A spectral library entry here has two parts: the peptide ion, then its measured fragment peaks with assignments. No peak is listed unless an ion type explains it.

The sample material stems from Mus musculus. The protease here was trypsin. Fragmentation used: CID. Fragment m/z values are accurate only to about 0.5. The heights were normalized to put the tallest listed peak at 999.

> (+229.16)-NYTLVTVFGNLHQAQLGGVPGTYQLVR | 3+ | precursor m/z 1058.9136
mz 721.16 intens 42 (b4)
mz 795.02 intens 141 (b12²⁺)
mz 803.26 intens 39 (b5-NH3)
mz 820.25 intens 63 (b5)
mz 859.07 intens 343 (b13²⁺)
mz 862.60 intens 102 (y16²⁺)
mz 894.81 intens 170 (b14²⁺)
mz 921.34 intens 32 (b6)
mz 933.24 intens 635 (y8)
mz 934.23 intens 342 (y8 M+1)
mz 958.72 intens 380 (b15²⁺)
mz 1002.39 intens 56 (b7-H2O)
mz 1015.24 intens 421 (b16²⁺)
mz 1020.37 intens 48 (b7)
mz 1043.84 intens 145 (b17²⁺)
mz 1072.05 intens 158 (b18²⁺)
mz 1089.36 intens 74 (y10)
mz 1090.29 intens 44 (y10 M+1)
mz 1121.93 intens 999 (b19²⁺)
mz 1146.41 intens 224 (y11)
mz 1147.37 intens 115 (y11 M+1)
mz 1167.47 intens 40 (b8)
mz 1168.48 intens 32 (b8 M+1)
mz 1259.47 intens 80 (y12)
mz 1260.40 intens 75 (y12 M+1)
mz 1338.50 intens 31 (b10)
mz 1387.55 intens 79 (y13)
mz 1388.63 intens 64 (y13 M+1)
mz 1451.63 intens 99 (b11)
mz 1452.55 intens 63 (b11 M+1)
mz 1458.57 intens 99 (y14)
mz 1459.59 intens 100 (y14 M+1)
mz 1501.10 intens 125 (b26²⁺)
mz 1586.61 intens 64 (y15)
mz 1587.65 intens 69 (y15 M+1)
Estimated confidence: 0.99

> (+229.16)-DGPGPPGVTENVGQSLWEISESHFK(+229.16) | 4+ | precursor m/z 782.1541
mz 345.12 intens 22 (b1)
mz 376.18 intens 27 (y1)
mz 556.19 intens 52 (b4)
mz 557.24 intens 24 (b4 M+1)
mz 626.11 intens 102 (y14³⁺ or b11²⁺)
mz 675.14 intens 359 (b12²⁺)
mz 696.43 intens 126 (y9²⁺)
mz 740.95 intens 94 (y17³⁺)
mz 768.19 intens 172 (b14²⁺)
mz 860.82 intens 152 (y12²⁺)
mz 880.28 intens 96 (y13-H2O²⁺ or y13-NH3²⁺)
mz 889.46 intens 999 (y13²⁺)
mz 938.55 intens 47 (y14²⁺)
Estimated confidence: 0.99

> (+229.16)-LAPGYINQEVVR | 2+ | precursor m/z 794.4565
mz 315.31 intens 232 (a1)
mz 343.27 intens 684 (b1)
mz 373.22 intens 96 (y3)
mz 386.30 intens 160 (a2)
mz 414.35 intens 999 (b2)
mz 415.27 intens 344 (b2 M+1)
mz 568.12 intens 56 (b4)
mz 731.25 intens 130 (b5)
mz 844.51 intens 124 (b6)
mz 857.32 intens 81 (y7)
mz 1174.49 intens 669 (y10)
mz 1245.53 intens 195 (y11)
Estimated confidence: 0.99

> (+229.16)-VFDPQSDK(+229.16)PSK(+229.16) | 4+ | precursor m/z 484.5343
mz 280.73 intens 352 (y3²⁺)
mz 376.21 intens 52 (y1)
mz 408.82 intens 187 (b5²⁺)
mz 443.03 intens 179 (y8-H2O³⁺ or b6-H2O²⁺)
mz 448.97 intens 206 (y8³⁺)
mz 459.25 intens 999 (y4²⁺)
mz 463.25 intens 30 (y2)
mz 516.83 intens 98 (y5²⁺)
mz 551.28 intens 21 (y6-H2O²⁺)
mz 560.38 intens 704 (y3 or y6²⁺)
mz 591.16 intens 160 (b3)
mz 592.18 intens 22 (b3 M+1)
mz 679.53 intens 27 (b8-H2O²⁺)
mz 688.37 intens 434 (b4 or b8²⁺)
Estimated confidence: 0.99

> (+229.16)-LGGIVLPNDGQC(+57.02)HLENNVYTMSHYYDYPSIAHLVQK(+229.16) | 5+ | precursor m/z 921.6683
mz 427.21 intens 132 (y5²⁺)
mz 504.19 intens 369 (y2)
mz 505.36 intens 137 (y2 M+1)
mz 603.23 intens 999 (y3)
mz 604.16 intens 372 (y3 M+1)
mz 669.26 intens 218 (b5)
mz 693.01 intens 801 (y10²⁺)
mz 716.30 intens 500 (y4)
mz 717.30 intens 208 (y4 M+1)
mz 750.46 intens 172 (y11²⁺)
mz 782.32 intens 641 (b6)
mz 783.40 intens 190 (b6 M+1)
mz 795.78 intens 126 (b13²⁺)
mz 913.37 intens 259 (y13²⁺)
mz 967.70 intens 209 (y22³⁺)
mz 982.10 intens 607 (y14²⁺)
mz 1030.93 intens 188 (b17²⁺)
mz 1108.45 intens 442 (b9)
mz 1109.43 intens 252 (b9 M+1)
mz 1128.79 intens 537 (b27³⁺)
mz 1212.98 intens 141 (b20²⁺)
mz 1322.02 intens 137 (b22²⁺)
Estimated confidence: 0.99